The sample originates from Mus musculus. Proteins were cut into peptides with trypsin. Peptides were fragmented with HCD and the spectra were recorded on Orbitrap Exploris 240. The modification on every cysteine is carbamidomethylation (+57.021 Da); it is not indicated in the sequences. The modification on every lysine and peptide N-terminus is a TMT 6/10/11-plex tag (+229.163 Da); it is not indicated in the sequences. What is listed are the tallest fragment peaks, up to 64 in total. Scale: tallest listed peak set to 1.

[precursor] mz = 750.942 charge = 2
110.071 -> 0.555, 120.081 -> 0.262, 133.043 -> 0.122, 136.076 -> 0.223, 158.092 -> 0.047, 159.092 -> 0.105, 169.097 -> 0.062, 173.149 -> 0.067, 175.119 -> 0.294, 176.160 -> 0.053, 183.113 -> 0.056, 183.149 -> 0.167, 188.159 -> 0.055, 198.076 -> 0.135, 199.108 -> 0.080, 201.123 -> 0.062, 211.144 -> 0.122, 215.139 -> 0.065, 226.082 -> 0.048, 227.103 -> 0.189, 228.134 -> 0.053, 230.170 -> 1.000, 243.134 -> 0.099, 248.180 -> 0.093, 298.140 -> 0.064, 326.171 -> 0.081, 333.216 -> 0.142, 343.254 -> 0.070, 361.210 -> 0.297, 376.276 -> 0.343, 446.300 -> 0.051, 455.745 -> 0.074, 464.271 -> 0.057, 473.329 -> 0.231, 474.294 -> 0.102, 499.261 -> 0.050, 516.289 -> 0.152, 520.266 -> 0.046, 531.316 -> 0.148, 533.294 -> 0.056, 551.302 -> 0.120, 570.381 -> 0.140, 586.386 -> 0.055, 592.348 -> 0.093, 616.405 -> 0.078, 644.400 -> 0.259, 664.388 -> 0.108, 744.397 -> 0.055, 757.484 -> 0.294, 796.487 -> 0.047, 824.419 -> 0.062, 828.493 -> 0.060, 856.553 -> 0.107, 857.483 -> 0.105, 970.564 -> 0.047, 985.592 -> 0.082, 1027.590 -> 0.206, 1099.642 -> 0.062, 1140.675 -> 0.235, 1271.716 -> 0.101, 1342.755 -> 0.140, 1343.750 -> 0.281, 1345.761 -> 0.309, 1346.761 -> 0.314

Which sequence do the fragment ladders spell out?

The uncharged mass of the precursor at m/z 750.942 (2+) is 1499.869 Da.

y series, read from the C-terminus, beginning at water plus a proton (19.018):
y1 175.119: +156.101 = R
y 516.289: +341.170 = unidentified residues
y 744.397: +228.108 = a gap that may be D + L/I, or E + V, or M + P (this step gives no order)
y 857.483: +113.086 = L/I
y 970.564: +113.081 = L/I
y 1027.590: +57.026 = G
y 1140.675: +113.085 = L/I
What remains between the final y ion and the whole peptide (MH+)? 360.20 = M with the terminal +229.16

Here is the b series, read from the N-terminus and starting from a proton (1.007):
b1 361.210: +360.203 = M with the terminal +229.16
b2 474.294: +113.084 = L/I
b3 531.316: +57.022 = G
b4 644.400: +113.084 = L/I
b5 757.484: +113.084 = L/I
b6 856.553: +99.069 = V
b7 985.592: +129.039 = E
b8 1099.642: +114.050 = N
Gap between the last b ion and the whole peptide (MH+, less water): 383.22 = unidentified residues

Joining the ladders at b 1099.642 and y 175.119: 227.12 = a gap that may be A + R, or L/I + N, or Q + V (this step gives no order)

Combined: MLGLLVEN(227.12 Da)R. These steps give only the mass of each gap. Mass does not tell L from I, so L stands for either.

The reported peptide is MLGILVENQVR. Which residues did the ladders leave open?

The gap of 227.12 is QV, calculated 227.127.
The peptide's calculated mass is 1499.870 Da.

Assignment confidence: 0.99
Peaks accounted for: 158.092 [y1-NH3], 175.119 [y1], 230.170 [intact tag], 333.216 [a1], 361.210 [b1], 446.300 [a2], 474.294 [b2], 499.261 [y4-NH3], 516.289 [y4], 531.316 [b3], 616.405 [a4], 644.400 [b4], 744.397 [y6], 757.484 [b5], 856.553 [b6], 857.483 [y7], 970.564 [y8], 985.592 [b7], 1027.590 [y9], 1099.642 [b8], 1140.675 [y10]